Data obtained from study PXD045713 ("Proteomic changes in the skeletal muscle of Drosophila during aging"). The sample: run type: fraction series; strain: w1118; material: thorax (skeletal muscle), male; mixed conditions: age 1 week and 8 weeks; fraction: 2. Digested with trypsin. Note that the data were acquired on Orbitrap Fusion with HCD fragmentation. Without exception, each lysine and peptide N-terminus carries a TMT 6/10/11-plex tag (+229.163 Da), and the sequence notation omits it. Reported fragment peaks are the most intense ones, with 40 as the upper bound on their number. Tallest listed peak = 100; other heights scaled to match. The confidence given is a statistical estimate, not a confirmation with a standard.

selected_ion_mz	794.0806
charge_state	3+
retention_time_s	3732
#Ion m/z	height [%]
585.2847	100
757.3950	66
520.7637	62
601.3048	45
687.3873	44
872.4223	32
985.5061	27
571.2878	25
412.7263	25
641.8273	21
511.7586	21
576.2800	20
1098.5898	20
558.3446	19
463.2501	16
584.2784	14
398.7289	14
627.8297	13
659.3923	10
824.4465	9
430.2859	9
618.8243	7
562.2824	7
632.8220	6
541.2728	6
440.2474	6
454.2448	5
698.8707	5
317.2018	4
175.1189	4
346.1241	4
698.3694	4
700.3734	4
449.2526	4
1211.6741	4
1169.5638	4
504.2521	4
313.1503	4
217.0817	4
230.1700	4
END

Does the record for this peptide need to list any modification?
No, none.

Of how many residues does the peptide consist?
It contains 20 residues.

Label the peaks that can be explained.
- y1, 175.1189
- y5, 504.2521
- y6, 601.3048
- y7, 700.3734
- y8, 757.3950
- y9, 872.4223
- y10, 985.5061
- y11, 1098.5898
- y12, 1211.6741
- b1, 317.2018
- b2, 430.2859
- b3, 558.3446
- b4, 687.3873
- b5, 824.4465
- b5++, 412.7263
- b6++, 463.2501
- b7++, 520.7637
- b8, 1169.5638
- b8++, 585.2847
- b9++, 641.8273
- b10++, 698.3694
- y6-NH3, 584.2784
- b6-H2O++, 454.2448
- b7-H2O++, 511.7586
- b8-H2O++, 576.2800
- b9-H2O++, 632.8220
- a4, 659.3923
- TD internal, 217.0817
- PSQ internal, 313.1503
- TDE internal, 346.1241
- whole tag, 230.1700
- b10++ 13C, 698.8707

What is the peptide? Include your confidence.
SIQEHTDEILIDGVPSQGGR
Assignment confidence: 99%

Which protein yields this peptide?
Protein Turandot C (TotC, Q8IN43), residues 76 to 95.